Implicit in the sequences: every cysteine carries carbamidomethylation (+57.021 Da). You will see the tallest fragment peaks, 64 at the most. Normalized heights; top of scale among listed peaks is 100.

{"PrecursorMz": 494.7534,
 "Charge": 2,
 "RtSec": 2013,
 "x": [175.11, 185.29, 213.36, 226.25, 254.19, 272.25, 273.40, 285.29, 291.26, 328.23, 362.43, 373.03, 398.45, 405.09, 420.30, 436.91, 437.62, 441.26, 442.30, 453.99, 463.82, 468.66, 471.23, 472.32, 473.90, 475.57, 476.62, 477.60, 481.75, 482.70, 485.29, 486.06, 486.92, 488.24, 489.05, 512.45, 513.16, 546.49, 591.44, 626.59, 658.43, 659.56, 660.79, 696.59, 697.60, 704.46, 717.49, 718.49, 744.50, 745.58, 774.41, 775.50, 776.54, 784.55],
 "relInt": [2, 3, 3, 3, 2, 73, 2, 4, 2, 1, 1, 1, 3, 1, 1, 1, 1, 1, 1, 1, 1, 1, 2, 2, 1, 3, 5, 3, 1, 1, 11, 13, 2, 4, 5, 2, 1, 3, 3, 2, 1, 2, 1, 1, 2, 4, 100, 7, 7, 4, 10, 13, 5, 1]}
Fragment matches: y1 +R at 175.11, y2 +P at 272.25, y5 +GFD at 591.44, y6 +I at 704.46, b2 +FH at 285.29, b3 +I at 398.45, b6 +GFD at 717.49, prec-H2O++ at 486.06, b6 iso1 at 718.49
Proposed peptide: FHIGFDPR - 75%
Measured neutral mass: 987.492 Da

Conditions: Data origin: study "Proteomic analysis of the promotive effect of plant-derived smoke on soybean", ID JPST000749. The proteins had been digested by trypsin. Recorded on LTQ Orbitrap. Fragments were measured at unit resolution, so match them within 0.5 m/z.